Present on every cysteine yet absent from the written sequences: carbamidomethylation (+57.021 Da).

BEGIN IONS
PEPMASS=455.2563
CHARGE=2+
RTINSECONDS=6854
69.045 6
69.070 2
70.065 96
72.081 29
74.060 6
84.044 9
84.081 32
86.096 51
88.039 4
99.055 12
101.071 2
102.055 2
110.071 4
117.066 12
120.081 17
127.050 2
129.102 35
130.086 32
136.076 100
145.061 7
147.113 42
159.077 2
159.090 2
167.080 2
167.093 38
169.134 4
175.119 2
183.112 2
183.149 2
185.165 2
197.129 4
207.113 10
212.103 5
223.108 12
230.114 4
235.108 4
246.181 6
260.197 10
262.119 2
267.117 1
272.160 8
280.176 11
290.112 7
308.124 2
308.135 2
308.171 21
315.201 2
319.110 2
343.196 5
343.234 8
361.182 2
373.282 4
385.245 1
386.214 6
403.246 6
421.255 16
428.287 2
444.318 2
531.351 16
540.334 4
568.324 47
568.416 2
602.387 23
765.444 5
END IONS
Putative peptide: GSYASALLK (secure)
Mods: none
Molecular formula: C41H68N10O13
Intensity explained: 49%
Protein match: tRNA pseudouridine synthase D (truD, P55985)
Fragment matches: imm. K-NH3 at 84.081, imm. L/I at 86.096, a2 at 117.066, b2-H2O at 127.050, y1-H2O at 129.102, y1-NH3 at 130.086, imm. Y at 136.076, b2 at 145.061, y1 at 147.113, int. ASA-H2O at 212.103, int. ASA at 230.114, y2 at 260.197, int. SAL at 272.160, b3-H2O at 290.112, b3 at 308.124, int. ASAL at 343.196, y3 at 373.282, int. SALL at 385.245, y4 at 444.318, y5 at 531.351, y6 at 602.387, y7 at 765.444

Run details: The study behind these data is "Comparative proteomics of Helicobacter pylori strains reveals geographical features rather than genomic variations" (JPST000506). The digestion used trypsin.